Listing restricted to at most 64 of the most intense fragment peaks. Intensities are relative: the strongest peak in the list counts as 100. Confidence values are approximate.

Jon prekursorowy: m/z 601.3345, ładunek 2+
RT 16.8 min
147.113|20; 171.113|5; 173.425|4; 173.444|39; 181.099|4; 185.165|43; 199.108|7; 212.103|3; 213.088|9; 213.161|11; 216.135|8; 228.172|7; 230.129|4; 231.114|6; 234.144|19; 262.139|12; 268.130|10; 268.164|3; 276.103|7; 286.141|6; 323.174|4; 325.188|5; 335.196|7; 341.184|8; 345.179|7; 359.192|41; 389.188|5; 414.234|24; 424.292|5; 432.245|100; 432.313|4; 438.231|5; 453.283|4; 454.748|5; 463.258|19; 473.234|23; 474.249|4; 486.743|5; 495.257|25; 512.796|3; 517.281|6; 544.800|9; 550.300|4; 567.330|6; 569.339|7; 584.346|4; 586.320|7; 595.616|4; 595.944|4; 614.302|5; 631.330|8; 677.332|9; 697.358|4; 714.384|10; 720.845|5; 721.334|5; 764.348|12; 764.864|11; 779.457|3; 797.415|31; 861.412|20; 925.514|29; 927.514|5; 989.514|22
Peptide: IVKM(+15.99)QINPDK
P(correct): 99%
Monoisotopic mass: 1200.6536 Da
Error: +0.7 ppm
Matched intensity: 46%
Bonds covered: 8 of 9
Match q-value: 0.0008
Source protein: Polyribonucleotide nucleotidyltransferase (pnp, Q18BI4)
Protein positions: 557-566
Organism: Clostridioides difficile
Measured neutral mass: 1200.654 Da
What each peak is: 147.11 y1, 185.17 a2, 213.16 b2, 262.14 y2, 325.19 int. INP, 341.18 y3-H2O, 359.19 y3, 389.19 int. M(+15.99)QI, 424.29 b4-CH4SO, 463.26 y8-CH4SO++, 473.23 y4, 486.74 y8-NH3++, 495.26 y8++, 517.28 int. KM(+15.99)QI, 586.32 y5, 697.36 y6-NH3, 714.38 y6, 797.42 y7-CH4SO, 861.41 y7, 925.51 y8-CH4SO, 989.51 y8

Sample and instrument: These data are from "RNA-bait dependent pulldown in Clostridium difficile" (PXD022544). The sample analysed here came from Clostridioides difficile 630. Sample details: strain: 630; material: cell lysate; extract: RNA-bait pull-down eluate (streptavidin beads). Digested with trypsin. The measurements used Orbitrap Fusion as the mass spectrometer and HCD for fragmentation.